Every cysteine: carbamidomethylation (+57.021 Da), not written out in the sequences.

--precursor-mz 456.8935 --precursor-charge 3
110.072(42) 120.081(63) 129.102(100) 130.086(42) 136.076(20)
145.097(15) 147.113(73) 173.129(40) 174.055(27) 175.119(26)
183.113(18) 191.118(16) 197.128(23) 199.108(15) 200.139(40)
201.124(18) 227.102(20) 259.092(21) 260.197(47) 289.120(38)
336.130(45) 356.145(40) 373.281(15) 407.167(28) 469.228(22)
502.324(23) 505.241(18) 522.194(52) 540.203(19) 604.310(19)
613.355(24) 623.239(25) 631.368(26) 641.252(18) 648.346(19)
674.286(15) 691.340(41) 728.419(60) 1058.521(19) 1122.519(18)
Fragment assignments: 110.072 is immonium H, 129.102 is y1-H2O, 130.086 is y1-NH3, 147.113 is y1, 199.108 is internal TP, 227.102 is internal PE, 259.092 is internal EE, 260.197 is y2, 336.130 is b3-H2O, 356.145 is internal PEE, 373.281 is y3, 407.167 is b4-H2O, 469.228 is internal PEEI, 502.324 is y4, 522.194 is b5-H2O, 540.203 is b5, 613.355 is y5-H2O, 623.239 is b6-H2O, 631.368 is y5, 641.252 is b6, 728.419 is y6
Proposed sequence: ESHADTPEEILK (confident)
Intensity explained: 61% | Cleavages seen: 7 of 11 | Measured neutral mass: 1367.659 Da | Stretches of unproven order: E1-D5

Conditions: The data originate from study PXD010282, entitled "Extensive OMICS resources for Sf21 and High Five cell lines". The study covers Spodoptera frugiperda and Trichoplusia ni. Sample conditions: strain: Sf21; material: cells; extract: tryptic peptides, high pH reversed-phase prefractionated; method: MaxQuant Andromeda peak list, HCD FTMS. Digestion of the proteins employed trypsin. Where isotope peaks gave a fragment's charge, it was converted to its singly charged m/z.